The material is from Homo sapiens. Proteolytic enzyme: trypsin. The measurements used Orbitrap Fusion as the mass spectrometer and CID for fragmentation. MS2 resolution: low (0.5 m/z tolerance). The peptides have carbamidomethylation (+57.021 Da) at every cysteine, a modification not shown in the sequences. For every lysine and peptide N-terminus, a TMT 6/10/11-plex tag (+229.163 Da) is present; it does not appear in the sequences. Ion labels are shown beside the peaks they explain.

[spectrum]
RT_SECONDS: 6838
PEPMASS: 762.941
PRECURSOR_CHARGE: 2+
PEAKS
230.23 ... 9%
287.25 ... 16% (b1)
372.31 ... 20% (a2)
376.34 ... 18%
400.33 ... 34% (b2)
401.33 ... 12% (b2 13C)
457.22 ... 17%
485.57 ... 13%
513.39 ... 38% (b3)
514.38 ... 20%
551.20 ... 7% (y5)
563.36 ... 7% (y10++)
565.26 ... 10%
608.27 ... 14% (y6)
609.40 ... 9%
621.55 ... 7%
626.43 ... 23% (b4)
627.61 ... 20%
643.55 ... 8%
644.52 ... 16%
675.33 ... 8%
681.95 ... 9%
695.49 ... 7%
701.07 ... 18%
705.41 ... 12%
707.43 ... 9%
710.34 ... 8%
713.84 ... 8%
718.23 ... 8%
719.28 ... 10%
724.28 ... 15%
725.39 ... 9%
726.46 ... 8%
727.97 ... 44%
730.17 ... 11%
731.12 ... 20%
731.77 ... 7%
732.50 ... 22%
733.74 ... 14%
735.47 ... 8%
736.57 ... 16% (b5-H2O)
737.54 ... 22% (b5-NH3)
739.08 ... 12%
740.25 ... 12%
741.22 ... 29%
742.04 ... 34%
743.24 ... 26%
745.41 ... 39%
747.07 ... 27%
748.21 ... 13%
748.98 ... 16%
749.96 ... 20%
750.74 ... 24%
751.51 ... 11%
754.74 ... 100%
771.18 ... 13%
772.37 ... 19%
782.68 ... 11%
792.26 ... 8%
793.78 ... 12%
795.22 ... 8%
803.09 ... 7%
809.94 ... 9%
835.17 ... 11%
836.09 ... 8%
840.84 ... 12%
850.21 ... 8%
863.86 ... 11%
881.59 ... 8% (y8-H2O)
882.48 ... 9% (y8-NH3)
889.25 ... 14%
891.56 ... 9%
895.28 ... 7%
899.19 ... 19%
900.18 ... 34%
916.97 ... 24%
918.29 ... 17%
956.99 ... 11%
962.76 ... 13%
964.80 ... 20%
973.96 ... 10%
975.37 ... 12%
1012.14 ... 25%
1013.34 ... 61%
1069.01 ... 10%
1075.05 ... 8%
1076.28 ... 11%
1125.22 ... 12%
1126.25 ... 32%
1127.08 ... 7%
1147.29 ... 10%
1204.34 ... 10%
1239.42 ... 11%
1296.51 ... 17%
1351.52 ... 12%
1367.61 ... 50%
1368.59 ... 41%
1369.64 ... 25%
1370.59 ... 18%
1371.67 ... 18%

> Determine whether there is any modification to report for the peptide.
No, there is none to report.

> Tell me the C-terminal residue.
Arginine, symbol R.

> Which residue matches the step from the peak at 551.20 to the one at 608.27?
Subtraction gives 57.07, which matches the residue mass of glycine (G) (57.02).

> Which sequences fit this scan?
GLILQYGTAGFR
Assignment confidence: secure
Also possible: none close

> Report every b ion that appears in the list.
b1, b2, b3 and b4.

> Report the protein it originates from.
Phosphoacetylglucosamine mutase (PGM3, O95394), residues 18 to 29.

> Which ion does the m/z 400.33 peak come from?
Assignment for m/z 400.33: b2, i.e. the first 2 residues (GL), charge 1+.